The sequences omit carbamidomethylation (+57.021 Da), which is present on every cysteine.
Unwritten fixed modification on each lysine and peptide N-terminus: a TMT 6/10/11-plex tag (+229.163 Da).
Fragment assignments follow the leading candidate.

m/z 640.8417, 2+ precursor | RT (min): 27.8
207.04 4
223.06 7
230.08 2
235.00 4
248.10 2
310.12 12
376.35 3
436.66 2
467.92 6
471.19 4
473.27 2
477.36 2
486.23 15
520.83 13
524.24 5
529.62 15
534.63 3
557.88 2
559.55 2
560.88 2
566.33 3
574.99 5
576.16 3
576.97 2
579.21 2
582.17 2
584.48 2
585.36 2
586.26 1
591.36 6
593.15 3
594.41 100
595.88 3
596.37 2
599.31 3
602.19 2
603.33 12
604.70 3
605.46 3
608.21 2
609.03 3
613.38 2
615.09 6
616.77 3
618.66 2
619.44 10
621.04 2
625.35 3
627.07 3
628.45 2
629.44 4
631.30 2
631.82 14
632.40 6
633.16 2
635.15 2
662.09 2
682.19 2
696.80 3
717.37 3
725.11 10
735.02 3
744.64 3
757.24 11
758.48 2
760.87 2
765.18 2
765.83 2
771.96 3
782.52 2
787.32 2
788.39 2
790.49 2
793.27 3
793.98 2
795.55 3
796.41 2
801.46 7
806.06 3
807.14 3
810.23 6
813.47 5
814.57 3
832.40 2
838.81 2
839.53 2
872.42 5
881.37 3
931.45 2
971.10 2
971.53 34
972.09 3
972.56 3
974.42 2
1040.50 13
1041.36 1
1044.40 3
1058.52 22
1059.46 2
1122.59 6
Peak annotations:
y2 223.06
y3 310.12
b3 471.19
y5 524.24
b4 599.31
parent-H2O^2 631.82
y7 682.19
b6 757.24
y8-NH3 793.27
y8 810.23
b7 872.42
y9 881.37
b8 971.53
b9-H2O 1040.50
b9-H2O 13C 1041.36
b9 1058.52
b9 13C 1059.46
Leading candidate: GLAQGTDVSFG
Reliability: 99%
Modifications: only the fixed ones; Formula: C53[13C]4H90N13[15N]O19; Precursor error: +6.0 ppm; Matched intensity: 28%; Bonds covered: 7 of 10; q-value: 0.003; Source protein: Large ribosomal subunit protein uL16 (rplP, P0ADY9); Residues: 19-29; Species: Escherichia coli; Order not shown by the fragments: G1-L2, G5-T6, F10-G11

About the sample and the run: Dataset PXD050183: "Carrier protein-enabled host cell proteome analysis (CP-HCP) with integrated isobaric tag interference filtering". Origin (species): Escherichia coli. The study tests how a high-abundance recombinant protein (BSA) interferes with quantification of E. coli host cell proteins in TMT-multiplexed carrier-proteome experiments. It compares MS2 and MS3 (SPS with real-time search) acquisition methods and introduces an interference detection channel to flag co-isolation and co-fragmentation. Sample conditions: strain: DH5-alpha; material: cell lysate digest; medium: LB broth. Digestion enzyme: trypsin. Fragmentation: CID; instrument: Orbitrap Fusion. The fragment scans are low resolution (about ±0.5 m/z).